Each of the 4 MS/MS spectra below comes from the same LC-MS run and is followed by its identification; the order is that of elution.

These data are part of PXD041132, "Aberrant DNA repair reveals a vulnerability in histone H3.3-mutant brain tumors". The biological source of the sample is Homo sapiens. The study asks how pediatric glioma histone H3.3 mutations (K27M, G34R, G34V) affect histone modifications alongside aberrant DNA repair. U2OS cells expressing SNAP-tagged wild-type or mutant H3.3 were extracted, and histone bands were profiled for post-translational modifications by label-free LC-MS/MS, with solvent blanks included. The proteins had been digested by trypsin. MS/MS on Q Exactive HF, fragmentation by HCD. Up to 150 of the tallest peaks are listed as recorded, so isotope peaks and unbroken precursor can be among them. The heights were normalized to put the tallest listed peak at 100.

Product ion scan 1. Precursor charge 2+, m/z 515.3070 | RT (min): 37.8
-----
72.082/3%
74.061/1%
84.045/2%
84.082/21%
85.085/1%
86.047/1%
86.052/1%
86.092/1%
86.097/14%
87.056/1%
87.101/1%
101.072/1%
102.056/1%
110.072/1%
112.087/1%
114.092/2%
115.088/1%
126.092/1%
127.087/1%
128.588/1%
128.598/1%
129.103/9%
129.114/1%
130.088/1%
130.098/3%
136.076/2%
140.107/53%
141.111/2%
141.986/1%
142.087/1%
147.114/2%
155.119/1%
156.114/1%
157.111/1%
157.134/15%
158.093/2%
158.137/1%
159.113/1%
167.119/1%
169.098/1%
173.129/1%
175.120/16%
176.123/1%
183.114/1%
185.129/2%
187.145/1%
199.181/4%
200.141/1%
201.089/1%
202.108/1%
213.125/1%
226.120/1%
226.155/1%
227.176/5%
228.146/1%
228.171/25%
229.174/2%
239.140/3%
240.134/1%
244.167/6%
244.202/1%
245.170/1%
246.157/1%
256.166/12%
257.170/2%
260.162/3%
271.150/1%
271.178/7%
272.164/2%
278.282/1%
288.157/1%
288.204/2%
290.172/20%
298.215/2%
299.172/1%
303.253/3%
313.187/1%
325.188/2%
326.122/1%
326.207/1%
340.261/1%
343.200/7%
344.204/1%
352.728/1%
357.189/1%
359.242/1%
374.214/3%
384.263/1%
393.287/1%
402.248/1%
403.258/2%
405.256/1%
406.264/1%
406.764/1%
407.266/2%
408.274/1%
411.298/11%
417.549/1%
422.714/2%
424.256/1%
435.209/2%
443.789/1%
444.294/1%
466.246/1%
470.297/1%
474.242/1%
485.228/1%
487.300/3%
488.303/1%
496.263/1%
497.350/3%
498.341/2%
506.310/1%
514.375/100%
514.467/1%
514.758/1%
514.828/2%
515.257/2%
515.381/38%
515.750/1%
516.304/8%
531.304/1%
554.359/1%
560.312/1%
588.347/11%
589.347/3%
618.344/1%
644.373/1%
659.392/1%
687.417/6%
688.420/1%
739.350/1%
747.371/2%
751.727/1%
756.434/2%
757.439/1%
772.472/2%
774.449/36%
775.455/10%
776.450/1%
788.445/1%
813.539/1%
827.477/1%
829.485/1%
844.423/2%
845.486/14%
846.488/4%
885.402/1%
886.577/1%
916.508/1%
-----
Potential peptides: {"K(prop)ASVTIQAR": "strong"}
Mods: propionylation on K1 | Molecular formula: C44H80N14O14 | Explained intensity: 35% | Protein's organism: Homo sapiens
Assigned peaks:
- 175.120: y_1
- 246.157: y_2
- 374.214: y_3
- 487.300: y_4
- 588.347: y_5
- 687.417: y_6
- 774.449: y_7
- 845.486: y_8
- 256.166: b_2
- 343.200: b_3
- 272.164: b_5++
- 158.093: y_1-NH3
- 228.146: y_2-H2O
- 357.189: y_3-NH3
- 756.434: y_7-H2O
- 827.477: y_8-H2O
- 239.140: b_2-NH3
- 325.188: b_3-H2O
- 424.256: b_4-H2O
- 213.125: b_4-NH3++
- 157.134: a_1
- 228.171: a_2
- 288.157: internal SVT
- 313.187: internal IQA
- 72.082: imm V
- 74.061: imm T
- 84.045: imm Q-NH3
- 86.097: imm L/I
- 101.072: imm Q
- 112.087: imm R-NH3
- 129.114: imm R
- 87.101: imm L/I M+1
- 158.137: a_1 M+1
- 176.123: y_1 M+1
- 229.174: a_2 M+1
- 257.170: b_2 M+1
- 344.204: b_3 M+1
- 488.303: y_4 M+1
- 589.347: y_5 M+1
- 688.420: y_6 M+1
- 757.439: y_7-H2O M+1
- 775.455: y_7 M+1
- 846.488: y_8 M+1

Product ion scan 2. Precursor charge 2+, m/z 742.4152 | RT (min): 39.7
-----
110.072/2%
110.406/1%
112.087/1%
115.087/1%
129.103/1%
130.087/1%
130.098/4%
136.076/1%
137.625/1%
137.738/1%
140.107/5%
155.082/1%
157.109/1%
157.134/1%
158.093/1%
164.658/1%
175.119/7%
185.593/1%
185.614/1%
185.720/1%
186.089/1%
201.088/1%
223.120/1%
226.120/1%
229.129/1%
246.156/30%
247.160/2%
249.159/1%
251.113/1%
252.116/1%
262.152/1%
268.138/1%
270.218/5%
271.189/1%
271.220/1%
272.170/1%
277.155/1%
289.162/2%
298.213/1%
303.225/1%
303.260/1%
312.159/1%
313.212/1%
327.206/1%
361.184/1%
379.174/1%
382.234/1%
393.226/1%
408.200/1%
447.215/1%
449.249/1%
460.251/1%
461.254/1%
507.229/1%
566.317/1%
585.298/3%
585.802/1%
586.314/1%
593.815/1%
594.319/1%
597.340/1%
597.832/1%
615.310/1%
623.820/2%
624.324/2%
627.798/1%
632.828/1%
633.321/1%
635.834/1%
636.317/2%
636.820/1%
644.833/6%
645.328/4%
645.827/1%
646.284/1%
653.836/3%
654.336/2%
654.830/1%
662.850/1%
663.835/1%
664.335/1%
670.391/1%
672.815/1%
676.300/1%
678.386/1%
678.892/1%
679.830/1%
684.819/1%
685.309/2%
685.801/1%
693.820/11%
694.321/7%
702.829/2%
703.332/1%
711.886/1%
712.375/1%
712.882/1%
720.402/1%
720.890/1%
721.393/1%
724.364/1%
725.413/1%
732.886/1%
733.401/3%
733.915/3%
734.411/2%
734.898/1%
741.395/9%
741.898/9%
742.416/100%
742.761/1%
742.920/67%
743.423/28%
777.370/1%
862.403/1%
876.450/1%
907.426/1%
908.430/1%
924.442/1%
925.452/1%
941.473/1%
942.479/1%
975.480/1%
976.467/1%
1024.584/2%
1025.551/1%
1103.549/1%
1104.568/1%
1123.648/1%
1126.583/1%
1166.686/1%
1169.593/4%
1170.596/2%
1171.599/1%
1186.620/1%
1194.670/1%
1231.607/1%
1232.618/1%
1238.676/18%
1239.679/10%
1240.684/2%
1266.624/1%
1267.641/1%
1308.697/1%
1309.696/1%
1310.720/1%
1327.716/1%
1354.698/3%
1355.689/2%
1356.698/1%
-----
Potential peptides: {"K(prop)IPGRVSTEVDAR": "strong"}
Mods: propionylation on K1 | Molecular formula: C63H110N20O21 | Explained intensity: 68% | Protein's organism: Homo sapiens
Assigned peaks:
- 175.119: y_1
- 246.156: y_2
- 361.184: y_3
- 460.251: y_4
- 777.370: y_7
- 876.450: y_8
- 1186.620: y_11
- 593.815: y_11++
- 298.213: b_2
- 1024.584: b_9
- 1123.648: b_10
- 1238.676: b_11
- 1309.696: b_12
- 157.109: y_1-H2O
- 158.093: y_1-NH3
- 229.129: y_2-NH3
- 1169.593: y_11-NH3
- 585.298: y_11-NH3++
- 157.134: a_1
- 270.218: a_2
- 733.401: precursor-H2O++
- 742.416: precursor++
- 155.082: internal PG
- 112.087: imm R-NH3
- 247.160: y_2 M+1
- 271.220: a_2 M+1
- 461.254: y_4 M+1
- 585.802: y_11-NH3++ M+1
- 594.319: y_11++ M+1
- 742.920: precursor++ M+1
- 743.423: precursor++ M+2
- 1170.596: y_11-NH3 M+1
- 1171.599: y_11-NH3 M+2
- 1239.679: b_11 M+1
- 1240.684: b_11 M+2

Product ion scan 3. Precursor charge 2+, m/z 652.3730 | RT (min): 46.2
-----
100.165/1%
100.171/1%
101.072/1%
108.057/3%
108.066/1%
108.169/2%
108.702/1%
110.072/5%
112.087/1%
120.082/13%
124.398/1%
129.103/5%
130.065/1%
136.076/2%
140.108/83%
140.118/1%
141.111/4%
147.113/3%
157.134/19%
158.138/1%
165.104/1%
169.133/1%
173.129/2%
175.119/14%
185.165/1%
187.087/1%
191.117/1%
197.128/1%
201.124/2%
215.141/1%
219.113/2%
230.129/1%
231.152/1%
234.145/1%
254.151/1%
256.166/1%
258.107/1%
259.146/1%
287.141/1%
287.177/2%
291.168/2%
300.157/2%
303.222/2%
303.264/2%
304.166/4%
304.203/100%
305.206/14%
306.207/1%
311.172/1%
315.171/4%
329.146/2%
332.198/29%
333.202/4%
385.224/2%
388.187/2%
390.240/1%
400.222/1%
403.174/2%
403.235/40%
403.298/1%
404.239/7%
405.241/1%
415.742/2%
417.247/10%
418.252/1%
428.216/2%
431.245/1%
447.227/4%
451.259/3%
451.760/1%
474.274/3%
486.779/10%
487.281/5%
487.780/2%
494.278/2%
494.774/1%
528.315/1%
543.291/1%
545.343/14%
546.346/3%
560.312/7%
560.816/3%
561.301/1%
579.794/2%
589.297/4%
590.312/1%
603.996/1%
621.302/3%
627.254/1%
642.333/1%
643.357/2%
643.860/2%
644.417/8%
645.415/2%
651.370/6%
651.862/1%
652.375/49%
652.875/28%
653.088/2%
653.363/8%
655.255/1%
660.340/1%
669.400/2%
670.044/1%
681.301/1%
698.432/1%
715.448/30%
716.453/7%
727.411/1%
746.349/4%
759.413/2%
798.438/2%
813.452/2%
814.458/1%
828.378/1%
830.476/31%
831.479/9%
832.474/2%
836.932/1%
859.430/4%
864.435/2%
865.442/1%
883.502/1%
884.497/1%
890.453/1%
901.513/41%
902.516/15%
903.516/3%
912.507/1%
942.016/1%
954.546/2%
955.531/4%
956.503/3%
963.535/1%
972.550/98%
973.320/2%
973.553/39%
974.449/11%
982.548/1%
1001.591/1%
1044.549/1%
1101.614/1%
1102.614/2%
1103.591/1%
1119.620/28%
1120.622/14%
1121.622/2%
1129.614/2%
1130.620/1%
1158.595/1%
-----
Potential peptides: {"K(prop)FAADAVKLER": "strong"}
Mods: propionylation on K1 | Molecular formula: C59H98N16O17 | Explained intensity: 75% | Protein's organism: Homo sapiens
Assigned peaks:
- 175.119: y_1
- 304.166: y_2
- 417.247: y_3
- 545.343: y_4
- 644.417: y_5
- 715.448: y_6
- 830.476: y_7
- 415.742: y_7++
- 901.513: y_8
- 451.259: y_8++
- 972.550: y_9
- 486.779: y_9++
- 1119.620: y_10
- 560.312: y_10++
- 332.198: b_2
- 403.235: b_3
- 474.274: b_4
- 589.297: b_5
- 660.340: b_6
- 759.413: b_7
- 400.222: y_3-NH3
- 528.315: y_4-NH3
- 813.452: y_7-NH3
- 883.502: y_8-H2O
- 954.546: y_9-H2O
- 955.531: y_9-NH3
- 1101.614: y_10-H2O
- 315.171: b_2-NH3
- 385.224: b_3-H2O
- 642.333: b_6-H2O
- 157.134: a_1
- 304.203: a_2
- 561.301: a_5
- 652.375: precursor++
- 191.117: internal FA-CO
- 219.113: internal FA
- 258.107: internal AAD
- 329.146: internal AADA
- 112.087: imm R-NH3
- 120.082: imm F
- 158.138: a_1 M+1
- 305.206: a_2 M+1
- 306.207: a_2 M+2
- 333.202: b_2 M+1
- 404.239: b_3 M+1
- 405.241: b_3 M+2
- 418.252: y_3 M+1
- 451.760: y_8++ M+1
- 487.281: y_9++ M+1
- 487.780: y_9++ M+2
- 546.346: y_4 M+1
- 560.816: y_10++ M+1
- 645.415: y_5 M+1
- 652.875: precursor++ M+1
- 716.453: y_6 M+1
- 814.458: y_7-NH3 M+1
- 831.479: y_7 M+1
- 902.516: y_8 M+1
- 903.516: y_8 M+2
- 973.553: y_9 M+1
- 1120.622: y_10 M+1
- 1121.622: y_10 M+2

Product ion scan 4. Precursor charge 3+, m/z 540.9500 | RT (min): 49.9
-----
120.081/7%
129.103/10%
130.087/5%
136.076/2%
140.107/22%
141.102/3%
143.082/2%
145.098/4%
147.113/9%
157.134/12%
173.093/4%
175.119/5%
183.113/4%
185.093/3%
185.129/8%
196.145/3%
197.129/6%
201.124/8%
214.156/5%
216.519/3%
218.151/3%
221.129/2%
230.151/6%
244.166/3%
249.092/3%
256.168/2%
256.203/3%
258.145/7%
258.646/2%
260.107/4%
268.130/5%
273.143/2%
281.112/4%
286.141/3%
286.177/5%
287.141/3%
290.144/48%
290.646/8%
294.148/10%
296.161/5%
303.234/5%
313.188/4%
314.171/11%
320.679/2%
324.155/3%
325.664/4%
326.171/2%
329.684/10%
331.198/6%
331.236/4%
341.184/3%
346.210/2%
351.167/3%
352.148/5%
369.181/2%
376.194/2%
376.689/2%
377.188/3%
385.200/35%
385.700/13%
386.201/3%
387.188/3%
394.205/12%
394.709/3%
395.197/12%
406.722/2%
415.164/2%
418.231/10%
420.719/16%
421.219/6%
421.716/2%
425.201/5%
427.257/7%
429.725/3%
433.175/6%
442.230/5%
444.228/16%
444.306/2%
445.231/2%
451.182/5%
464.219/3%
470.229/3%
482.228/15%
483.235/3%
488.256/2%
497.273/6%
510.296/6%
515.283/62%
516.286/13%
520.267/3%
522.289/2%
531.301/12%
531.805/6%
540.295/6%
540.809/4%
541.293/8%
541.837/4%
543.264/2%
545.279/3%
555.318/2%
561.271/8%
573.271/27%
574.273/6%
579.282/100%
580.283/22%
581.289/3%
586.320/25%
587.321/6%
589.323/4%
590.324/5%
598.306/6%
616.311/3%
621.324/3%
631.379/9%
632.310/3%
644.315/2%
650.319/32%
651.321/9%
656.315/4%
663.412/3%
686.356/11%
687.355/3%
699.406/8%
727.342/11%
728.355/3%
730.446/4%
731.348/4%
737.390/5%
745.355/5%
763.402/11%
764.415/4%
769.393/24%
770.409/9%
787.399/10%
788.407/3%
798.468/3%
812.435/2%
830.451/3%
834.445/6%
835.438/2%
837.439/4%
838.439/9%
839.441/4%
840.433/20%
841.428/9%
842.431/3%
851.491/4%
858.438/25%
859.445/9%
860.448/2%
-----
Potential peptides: {"MQK(prop)EITALAPSTM(ox)K": "strong"}
Mods: propionylation on K3 and oxidation on M13 | Molecular formula: C69H121N17O23S2 | Explained intensity: 71%
Assigned peaks:
- 147.113: y_1
- 294.148: y_2
- 395.197: y_3
- 482.228: y_4
- 579.282: y_5
- 290.144: y_5++
- 650.319: y_6
- 325.664: y_6++
- 763.402: y_7
- 834.445: y_8
- 497.273: y_13+++
- 260.107: b_2
- 444.228: b_3
- 573.271: b_4
- 287.141: b_4++
- 686.356: b_5
- 787.399: b_6
- 394.205: b_6++
- 858.438: b_7
- 429.725: b_7++
- 129.103: y_1-H2O
- 130.087: y_1-NH3
- 230.151: y_2-CH4SO
- 331.198: y_3-CH4SO
- 377.188: y_3-H2O
- 418.231: y_4-CH4SO
- 464.219: y_4-H2O
- 515.283: y_5-CH4SO
- 561.271: y_5-H2O
- 258.145: y_5-CH4SO++
- 586.320: y_6-CH4SO
- 632.310: y_6-H2O
- 699.406: y_7-CH4SO
- 769.393: b_6-H2O
- 385.200: b_6-H2O++
- 840.433: b_7-H2O
- 420.719: b_7-H2O++
- 545.279: a_4
- 830.451: a_7
- 145.098: internal TA-CO
- 157.134: internal AL-CO
- 173.093: internal TA
- 185.093: internal PS
- 185.129: internal AL
- 249.092: internal TM(ox)
- 256.168: internal ALA
- 268.130: internal PST-H2O
- 286.141: internal PST
- 286.177: internal ITA
- 296.161: internal K(prop)E-H2O
- 313.188: internal QK(prop)
- 314.171: internal K(prop)E
- 427.257: internal K(prop)EI
- 433.175: internal PSTM(ox)
- 442.230: internal QK(prop)E
- 555.318: internal QK(prop)EI
- 258.646: y_5-CH4SO++ M+1
- 290.646: y_5++ M+1
- 385.700: b_6-H2O++ M+1
- 386.201: b_6-H2O++ M+2
- 394.709: b_6++ M+1
- 421.219: b_7-H2O++ M+1
- 445.231: b_3 M+1
- 483.235: y_4 M+1
- 516.286: y_5-CH4SO M+1
- 574.273: b_4 M+1
- 580.283: y_5 M+1
- 581.289: y_5 M+2
- 587.321: y_6-CH4SO M+1
- 651.321: y_6 M+1
- 687.355: b_5 M+1
- 788.407: b_6 M+1
- 859.445: b_7 M+1
- 860.448: b_7 M+2